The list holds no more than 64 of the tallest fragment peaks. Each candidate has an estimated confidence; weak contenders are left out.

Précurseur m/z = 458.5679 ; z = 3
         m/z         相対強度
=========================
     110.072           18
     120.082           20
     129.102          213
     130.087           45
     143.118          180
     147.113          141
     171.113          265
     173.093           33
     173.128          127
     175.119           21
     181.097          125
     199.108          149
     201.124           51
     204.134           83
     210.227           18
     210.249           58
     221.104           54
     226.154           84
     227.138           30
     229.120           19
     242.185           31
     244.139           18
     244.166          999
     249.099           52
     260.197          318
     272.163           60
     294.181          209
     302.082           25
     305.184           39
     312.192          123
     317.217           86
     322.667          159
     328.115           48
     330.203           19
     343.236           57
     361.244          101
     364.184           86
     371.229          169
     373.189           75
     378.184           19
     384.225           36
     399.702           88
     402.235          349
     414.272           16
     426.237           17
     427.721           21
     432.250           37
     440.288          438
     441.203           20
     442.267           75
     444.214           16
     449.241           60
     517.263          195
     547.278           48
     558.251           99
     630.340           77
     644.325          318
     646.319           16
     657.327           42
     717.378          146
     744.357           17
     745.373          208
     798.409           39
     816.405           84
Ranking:
1) NKEGEVSIDPTGK (confidence 0.99)
Error: -1.1 ppm; Explained intensity: 22%; Bonds covered: 8 of 12; Source protein: DNA-binding protein (BSQ49_06695, A0A3S6QQE9); Neutral mass: 1372.682 Da
Annotation: {"129.102": "y1-H2O", "130.087": "y1-NH3", "147.113": "y1", "204.134": "y2", "305.184": "y3", "384.225": "y4-H2O", "402.235": "y4", "517.263": "y5", "558.251": "b5", "630.340": "y6", "657.327": "b6", "717.378": "y7", "744.357": "b7"}
Probable co-eluting peptide: VATPDDLGK (2+, m/z 458.24): b2 171.113, b3 272.163, y3 317.217, y6 644.325, y7 745.373, y8 816.405

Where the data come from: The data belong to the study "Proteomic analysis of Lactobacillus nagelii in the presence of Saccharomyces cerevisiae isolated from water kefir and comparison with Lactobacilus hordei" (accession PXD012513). Conditions of this sample: organism: Liquorilactobacillus hordei; strain: TMW 1.1822; material: whole culture cells; treatment: none (single culture); time: 10 hour; medium: water kefir medium. Digestion of the proteins employed trypsin. Spectra were recorded on Q Exactive HF using HCD fragmentation.